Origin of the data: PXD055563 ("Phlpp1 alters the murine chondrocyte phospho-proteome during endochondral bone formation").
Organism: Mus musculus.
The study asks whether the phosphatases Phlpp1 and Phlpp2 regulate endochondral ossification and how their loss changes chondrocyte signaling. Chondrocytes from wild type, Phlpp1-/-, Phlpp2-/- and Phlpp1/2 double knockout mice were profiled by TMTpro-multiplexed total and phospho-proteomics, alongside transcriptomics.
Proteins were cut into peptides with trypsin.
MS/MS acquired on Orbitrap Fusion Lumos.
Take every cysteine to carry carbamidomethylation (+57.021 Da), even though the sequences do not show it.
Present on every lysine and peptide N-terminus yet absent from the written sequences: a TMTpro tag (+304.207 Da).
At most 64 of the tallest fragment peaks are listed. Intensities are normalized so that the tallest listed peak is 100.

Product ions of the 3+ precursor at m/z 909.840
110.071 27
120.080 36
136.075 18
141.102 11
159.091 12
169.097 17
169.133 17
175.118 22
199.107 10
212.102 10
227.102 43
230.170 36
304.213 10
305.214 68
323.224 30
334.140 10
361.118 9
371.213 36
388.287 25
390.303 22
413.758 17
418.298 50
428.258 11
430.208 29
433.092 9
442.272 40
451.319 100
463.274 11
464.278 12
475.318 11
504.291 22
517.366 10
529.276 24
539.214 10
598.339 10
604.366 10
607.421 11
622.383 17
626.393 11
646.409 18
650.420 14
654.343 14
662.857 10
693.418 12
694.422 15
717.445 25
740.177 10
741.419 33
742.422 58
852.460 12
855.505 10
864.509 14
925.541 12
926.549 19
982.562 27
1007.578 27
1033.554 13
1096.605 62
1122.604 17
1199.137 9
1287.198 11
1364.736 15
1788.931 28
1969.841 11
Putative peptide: IVEAFGTEVLLEN(+0.98)GDIDRK 99%
Elemental formula: C109[13C]14H201N25[15N]4O39 | Bonds covered: 10 of 18 | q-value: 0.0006 | Taxon: Mus musculus | Neutral mass: 2726.498 Da
Peak identities: 120.080 [imm. F] | 304.213 [y2(2+)] | 305.214 [intact tag] | 390.303 [a1] | 418.298 [b1] | 451.319 [y1] | 504.291 [y6(2+)] | 517.366 [b2] | 607.421 [y2] | 646.409 [b3] | 717.445 [b4] | 864.509 [b5] | 1007.578 [y6] | 1122.604 [y7] | 1364.736 [y9]